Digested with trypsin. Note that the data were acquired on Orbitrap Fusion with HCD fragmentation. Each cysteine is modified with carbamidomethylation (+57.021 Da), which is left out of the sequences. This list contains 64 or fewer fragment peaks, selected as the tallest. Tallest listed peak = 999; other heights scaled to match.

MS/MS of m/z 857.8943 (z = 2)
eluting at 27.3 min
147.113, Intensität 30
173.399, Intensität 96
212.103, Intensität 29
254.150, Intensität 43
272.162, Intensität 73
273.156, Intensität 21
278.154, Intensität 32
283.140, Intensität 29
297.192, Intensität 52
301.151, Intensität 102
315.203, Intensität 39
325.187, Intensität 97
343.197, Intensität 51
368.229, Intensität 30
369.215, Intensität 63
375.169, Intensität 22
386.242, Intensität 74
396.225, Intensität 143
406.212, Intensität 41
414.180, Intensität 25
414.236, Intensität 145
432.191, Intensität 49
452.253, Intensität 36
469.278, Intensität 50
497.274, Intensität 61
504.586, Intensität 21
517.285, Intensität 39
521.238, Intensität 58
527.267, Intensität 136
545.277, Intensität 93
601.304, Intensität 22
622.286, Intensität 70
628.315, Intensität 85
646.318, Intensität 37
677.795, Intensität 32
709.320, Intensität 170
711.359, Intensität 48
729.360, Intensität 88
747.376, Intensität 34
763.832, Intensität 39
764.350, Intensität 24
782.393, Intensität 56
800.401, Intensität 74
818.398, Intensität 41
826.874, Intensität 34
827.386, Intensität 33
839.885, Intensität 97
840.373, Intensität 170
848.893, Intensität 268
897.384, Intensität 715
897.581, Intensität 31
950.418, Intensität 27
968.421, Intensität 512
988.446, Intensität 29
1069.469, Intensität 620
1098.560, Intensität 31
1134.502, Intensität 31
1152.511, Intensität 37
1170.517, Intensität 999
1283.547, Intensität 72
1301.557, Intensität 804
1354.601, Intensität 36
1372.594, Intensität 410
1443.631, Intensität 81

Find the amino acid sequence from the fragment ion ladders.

The 2+ precursor at m/z 857.8943 corresponds to a neutral mass of 1713.774 Da.

y fragments, read from the C-terminus, starting with one water and one proton (19.018):
y1 147.113: +128.095 = K
y2 278.154: +131.041 = M
y3 406.212: +128.058 = Q
y4 521.238: +115.026 = D
y5 622.286: +101.048 = T
y6 709.320: +87.034 = S
y8 897.384: +188.064 = a gap consistent with G + M, or S + T
y9 968.421: +71.037 = A
y10 1069.469: +101.048 = T
y11 1170.517: +101.048 = T
y12 1301.557: +131.040 = M
y13 1372.594: +71.037 = A
y14 1443.631: +71.037 = A
From the last y ion up to MH+: 271.15 = residues not identified by this step

b series, reading in from the N-terminus, initial value a proton (1.007):
b? 272.162: +271.155 = residues not identified by this step
b? 343.197: +71.035 = A
b? 414.236: +71.039 = A
b? 545.277: +131.041 = M
b? 747.376: +202.099 = perhaps T + T

The steps fix [gap 271.155]AAMTTA[gap 188.064]STDQMK, where a mass stands for residues that they leave open.

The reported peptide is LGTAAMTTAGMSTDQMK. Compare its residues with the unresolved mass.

271.155 Da is LGT, whose residues add up to 271.153.
188.064 Da is GM, whose residues add up to 188.062.
Its calculated mass is 1713.774 Da, and the precursor gives 1713.774.

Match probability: 0.99
Fragment annotation: y1 147.113, b3-H2O 254.150, b3 272.162, y2 278.154, int(GTAA) 301.151, a4 315.203, b4-H2O 325.187, b4 343.197, int(TAAM) 375.169, a5 386.242, b5-H2O 396.225, y3 406.212, b5 414.236, a6 517.285, y4 521.238, b6-H2O 527.267, b6 545.277, y5 622.286, b7-H2O 628.315, y13-H2O++ 677.795, y6 709.320, b8-H2O 729.360, b8 747.376, y15-H2O++ 763.832, b9-H2O 800.401, precursor-H2O++ 848.893, y8 897.384, y9-H2O 950.418, y9 968.421, y10 1069.469, y11-H2O 1152.511, y11 1170.517, y12-H2O 1283.547, y12 1301.557, y13 1372.594, y14 1443.631